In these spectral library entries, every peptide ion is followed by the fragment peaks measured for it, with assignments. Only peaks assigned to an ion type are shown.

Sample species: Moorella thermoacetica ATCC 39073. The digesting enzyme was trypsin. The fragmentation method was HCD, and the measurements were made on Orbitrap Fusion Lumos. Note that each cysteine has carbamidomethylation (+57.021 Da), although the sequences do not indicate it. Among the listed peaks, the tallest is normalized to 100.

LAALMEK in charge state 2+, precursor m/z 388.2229
    129.102 (100) = y1-H2O+
    130.087 (50) = y1-NH3+
    147.113 (90) = y1+
    157.134 (46) = a2+
    185.128 (23) = b2+
    256.166 (10) = b3+
    258.146 (20) = y2-H2O+
    276.157 (11) = y2+
    323.172 (10) = y6-NH3++
    407.197 (19) = y3+
    520.280 (9) = y4+
    591.318 (29) = y5+
Est. probability: 98%